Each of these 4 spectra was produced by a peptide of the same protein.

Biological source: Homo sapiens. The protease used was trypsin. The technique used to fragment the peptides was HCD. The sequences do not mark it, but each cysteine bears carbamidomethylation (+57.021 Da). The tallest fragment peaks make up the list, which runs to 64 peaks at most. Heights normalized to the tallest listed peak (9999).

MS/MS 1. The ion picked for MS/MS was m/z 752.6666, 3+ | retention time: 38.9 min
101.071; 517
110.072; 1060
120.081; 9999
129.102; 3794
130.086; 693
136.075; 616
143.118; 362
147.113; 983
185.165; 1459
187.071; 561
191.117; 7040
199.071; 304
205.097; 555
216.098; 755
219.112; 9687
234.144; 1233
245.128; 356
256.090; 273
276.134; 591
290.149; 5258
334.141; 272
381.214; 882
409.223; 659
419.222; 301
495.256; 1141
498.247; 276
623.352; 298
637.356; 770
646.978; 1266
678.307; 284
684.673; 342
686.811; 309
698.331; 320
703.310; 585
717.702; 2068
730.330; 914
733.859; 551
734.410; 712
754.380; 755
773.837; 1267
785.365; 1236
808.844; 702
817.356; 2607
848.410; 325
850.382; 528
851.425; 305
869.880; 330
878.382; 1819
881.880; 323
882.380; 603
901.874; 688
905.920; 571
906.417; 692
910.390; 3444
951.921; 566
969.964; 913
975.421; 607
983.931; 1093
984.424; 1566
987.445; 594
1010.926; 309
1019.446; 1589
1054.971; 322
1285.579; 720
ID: FAAFGESSSSGTEM(ox)NNKNFSK (secure)
Peak annotations:
- y_1+, 147.113
- y_2+, 234.144
- y_3+, 381.214
- y_4+, 495.256
- y_5+, 623.352
- y_7+, 851.425
- y_11+, 1285.579
- y_12++, 686.811
- y_13++, 730.330
- y_14++, 773.837
- y_15++, 817.356
- y_16++, 881.880
- y_17++, 910.390
- y_18++, 983.931
- y_19++, 1019.446
- y_20++, 1054.971
- b_2+, 219.112
- b_3+, 290.149
- y_1-H2O+, 129.102
- y_1-NH3+, 130.086
- y_12-NH3++, 678.307
- y_13-CH4SO++, 698.331
- y_15-CH4SO++, 785.365
- y_15-NH3++, 808.844
- y_17-NH3++, 901.874
- y_18-CH4SO++, 951.921
- y_18-NH3++, 975.421
- y_19-CH4SO++, 987.445
- y_19-NH3++, 1010.926
- a_2+, 191.117
- int. GE, 187.071
- int. FG, 205.097
- int. AFG, 276.134
- int. FGE, 334.141
- F immonium, 120.081
- y_16++ M+1, 882.380
- y_18++ M+1, 984.424

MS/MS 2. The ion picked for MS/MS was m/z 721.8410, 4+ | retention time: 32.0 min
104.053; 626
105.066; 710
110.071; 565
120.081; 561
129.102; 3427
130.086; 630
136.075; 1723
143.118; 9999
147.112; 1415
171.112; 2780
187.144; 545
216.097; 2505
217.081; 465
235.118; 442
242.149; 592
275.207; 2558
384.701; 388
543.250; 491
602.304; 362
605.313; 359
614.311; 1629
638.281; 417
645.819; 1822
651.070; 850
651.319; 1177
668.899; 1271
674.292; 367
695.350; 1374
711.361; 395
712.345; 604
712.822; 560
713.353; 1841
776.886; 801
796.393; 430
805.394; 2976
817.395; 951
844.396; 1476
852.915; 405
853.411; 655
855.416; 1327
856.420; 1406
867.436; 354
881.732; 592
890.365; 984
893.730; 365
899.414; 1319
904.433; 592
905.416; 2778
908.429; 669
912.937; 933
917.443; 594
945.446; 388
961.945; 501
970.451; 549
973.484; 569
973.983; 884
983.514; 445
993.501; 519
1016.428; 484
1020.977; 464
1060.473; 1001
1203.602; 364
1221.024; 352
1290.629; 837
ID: GIAGREEMTDNTGYVSGYKGSGTYDKK (secure)
Peak annotations:
- y_1+, 147.112
- y_2+, 275.207
- y_6+, 711.361
- y_8+, 855.416
- y_9+, 983.514
- y_11+, 1203.602
- y_11++, 602.304
- y_12+, 1290.629
- y_12++, 645.819
- y_13++, 695.350
- y_14++, 776.886
- y_15++, 805.394
- y_17++, 912.937
- y_18++, 970.451
- y_19++, 1020.977
- y_24+++, 881.732
- y_25+++, 905.416
- b_2+, 171.112
- b_3+, 242.149
- b_7+, 713.353
- b_8+, 844.396
- b_9+, 945.446
- b_10+, 1060.473
- b_12++, 638.281
- y_1-H2O+, 129.102
- y_1-NH3+, 130.086
- y_15-H2O++, 796.393
- y_17-NH3++, 904.433
- y_18-NH3++, 961.945
- a_2+, 143.118
- a_9+, 917.443
- int. NT, 216.097
- int. TD, 217.081
- M immonium, 104.053
- Y immonium, 136.075
- y_8+ M+1, 856.420

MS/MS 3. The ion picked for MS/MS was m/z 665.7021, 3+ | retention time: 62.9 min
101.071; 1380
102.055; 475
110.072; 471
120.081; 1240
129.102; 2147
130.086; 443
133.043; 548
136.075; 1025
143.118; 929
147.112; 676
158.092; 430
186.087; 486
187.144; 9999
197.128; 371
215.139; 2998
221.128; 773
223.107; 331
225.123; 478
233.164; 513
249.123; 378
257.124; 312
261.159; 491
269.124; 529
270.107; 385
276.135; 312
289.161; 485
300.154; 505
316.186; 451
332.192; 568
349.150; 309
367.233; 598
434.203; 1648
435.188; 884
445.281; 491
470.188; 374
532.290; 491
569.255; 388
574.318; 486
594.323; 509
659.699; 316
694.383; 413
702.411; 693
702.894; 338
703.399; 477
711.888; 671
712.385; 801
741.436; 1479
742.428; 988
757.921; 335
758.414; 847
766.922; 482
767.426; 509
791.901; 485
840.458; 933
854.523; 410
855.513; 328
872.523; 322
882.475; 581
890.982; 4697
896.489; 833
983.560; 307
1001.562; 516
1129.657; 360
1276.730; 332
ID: TITFQQFKEAVKELGQK (secure)
Peak annotations:
- y_1+, 147.112
- y_3+, 332.192
- y_4+, 445.281
- y_5+, 574.318
- y_6+, 702.411
- y_8+, 872.523
- y_9+, 1001.562
- y_10+, 1129.657
- y_11+, 1276.730
- y_12++, 702.894
- y_13++, 766.922
- y_14++, 840.458
- y_15++, 890.982
- y_15+++, 594.323
- b_2+, 215.139
- b_3+, 316.186
- y_1-H2O+, 129.102
- y_1-NH3+, 130.086
- y_12-NH3++, 694.383
- y_13-H2O++, 757.921
- y_13-NH3++, 758.414
- y_15-NH3++, 882.475
- b_2-H2O+, 197.128
- a_2+, 187.144
- p-H2O+++, 659.699
- int. GQ-CO, 158.092
- int. GQ, 186.087
- int. TF-CO, 221.128
- int. TF, 249.123
- int. QQ, 257.124
- int. FQ, 276.135
- int. EAV, 300.154
- int. QQFK, 532.290
- Q immonium, 101.071
- E immonium, 102.055
- F immonium, 120.081
- y_12++ M+1, 703.399
- y_13++ M+1, 767.426

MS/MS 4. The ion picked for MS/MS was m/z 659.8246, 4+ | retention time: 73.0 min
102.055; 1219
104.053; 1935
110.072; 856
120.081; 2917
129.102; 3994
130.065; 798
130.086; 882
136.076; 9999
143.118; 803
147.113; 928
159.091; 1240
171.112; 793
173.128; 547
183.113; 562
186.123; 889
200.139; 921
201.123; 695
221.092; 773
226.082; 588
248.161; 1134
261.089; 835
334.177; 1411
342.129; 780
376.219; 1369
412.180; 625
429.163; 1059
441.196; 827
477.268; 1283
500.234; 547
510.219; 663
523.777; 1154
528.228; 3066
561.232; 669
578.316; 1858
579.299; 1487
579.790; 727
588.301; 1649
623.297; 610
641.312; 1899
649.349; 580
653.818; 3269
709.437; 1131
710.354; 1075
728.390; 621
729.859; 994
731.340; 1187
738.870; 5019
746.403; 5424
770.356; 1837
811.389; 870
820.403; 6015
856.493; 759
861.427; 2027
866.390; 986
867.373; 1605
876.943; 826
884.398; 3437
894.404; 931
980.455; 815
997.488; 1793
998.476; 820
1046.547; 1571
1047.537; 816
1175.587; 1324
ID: SPDEVLENIYGLMEGKDPATTGATK (secure)
Peak annotations:
- y_1+, 147.113
- y_2+, 248.161
- y_4+, 376.219
- y_5+, 477.268
- y_6+, 578.316
- y_7+, 649.349
- y_8+, 746.403
- y_9+, 861.427
- y_11+, 1046.547
- y_11++, 523.777
- y_12+, 1175.587
- y_12++, 588.301
- y_13++, 653.818
- y_14++, 710.354
- y_15++, 738.870
- y_16++, 820.403
- y_17++, 876.943
- y_19++, 998.476
- b_4+, 429.163
- b_5+, 528.228
- b_6+, 641.312
- b_7+, 770.356
- b_8+, 884.398
- b_9+, 997.488
- y_1-H2O+, 129.102
- y_1-NH3+, 130.086
- y_8-H2O+, 728.390
- y_12-H2O++, 579.299
- y_12-NH3++, 579.790
- y_15-H2O++, 729.859
- y_16-H2O++, 811.389
- b_5-H2O+, 510.219
- b_6-H2O+, 623.297
- b_8-H2O+, 866.390
- b_8-NH3+, 867.373
- b_9-NH3+, 980.455
- a_5+, 500.234
- int. GL-CO, 143.118
- int. GL, 171.112
- int. GK, 186.123
- int. YG, 221.092
- int. ME, 261.089
- int. IYG, 334.177
- int. PDE, 342.129
- int. PDEV, 441.196
- E immonium, 102.055
- M immonium, 104.053
- Y immonium, 136.076

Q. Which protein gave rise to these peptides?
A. Tubulin polymerization-promoting protein family member 2 (TPPP2, P59282).

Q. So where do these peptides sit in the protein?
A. FAAFGESSSSGTEMNNKNFSK (12-32), TITFQQFKEAVKELGQK (64-80), SPDEVLENIYGLMEGKDPATTGATK (86-110), GIAGREEMTDNTGYVSGYKGSGTYDKK (142-168).

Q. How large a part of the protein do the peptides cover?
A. 90/170 residues (53%).